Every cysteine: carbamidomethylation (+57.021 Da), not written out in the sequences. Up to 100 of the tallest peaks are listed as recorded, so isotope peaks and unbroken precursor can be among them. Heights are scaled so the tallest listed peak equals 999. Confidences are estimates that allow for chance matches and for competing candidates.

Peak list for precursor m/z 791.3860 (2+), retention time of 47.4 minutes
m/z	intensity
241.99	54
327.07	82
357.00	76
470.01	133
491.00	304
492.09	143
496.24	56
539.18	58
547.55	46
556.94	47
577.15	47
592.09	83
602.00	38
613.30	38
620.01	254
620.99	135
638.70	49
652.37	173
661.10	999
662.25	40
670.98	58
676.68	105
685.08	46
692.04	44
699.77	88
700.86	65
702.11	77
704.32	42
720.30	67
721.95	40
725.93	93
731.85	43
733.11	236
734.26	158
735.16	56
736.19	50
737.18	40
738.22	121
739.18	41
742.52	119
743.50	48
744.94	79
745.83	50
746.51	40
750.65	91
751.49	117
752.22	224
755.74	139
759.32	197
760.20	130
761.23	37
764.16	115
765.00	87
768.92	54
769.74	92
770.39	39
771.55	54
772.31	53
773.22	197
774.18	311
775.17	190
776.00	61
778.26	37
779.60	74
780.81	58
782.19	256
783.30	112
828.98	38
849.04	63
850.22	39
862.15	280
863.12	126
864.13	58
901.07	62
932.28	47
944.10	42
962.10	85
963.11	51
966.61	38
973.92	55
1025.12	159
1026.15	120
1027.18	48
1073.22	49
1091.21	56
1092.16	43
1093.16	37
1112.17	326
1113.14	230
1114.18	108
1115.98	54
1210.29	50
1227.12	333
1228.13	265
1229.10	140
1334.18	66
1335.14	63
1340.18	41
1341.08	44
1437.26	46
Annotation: 1227.12 y11+ | 1112.17 y10+ | 491.00 y5+ | 862.15 y8+ | 1228.13 y11+ M+1 | 782.19 parent-H2O++ | 620.01 y6+ | 733.11 y7+ | 1113.14 y10+ M+1 | 1025.12 y9+ | 620.99 y6+ M+1 | 470.01 b5+ | 863.12 y8+ M+1 | 1026.15 y9+ M+1 | 962.10 b9+ | 327.07 a4+ | 702.11 b7-H2O+ | 539.18 b6-H2O+ | 1091.21 b10+ | 241.99 b3+ | 963.11 b9+ M+1 | 1210.29 y11-NH3+ | 1073.22 b10-H2O+ | 1092.16 b10+ M+1 | 602.00 y6-H2O+
Interpretation: LGALDSYEIEGGETK (99%)
Modifications: none
Intensity explained: 36%
Bonds covered: 8 of 14
Measured neutral mass: 1580.757 Da

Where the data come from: The proteins were cleaved with trypsin. These are CID spectra. Fragment m/z values are accurate only to about 0.5.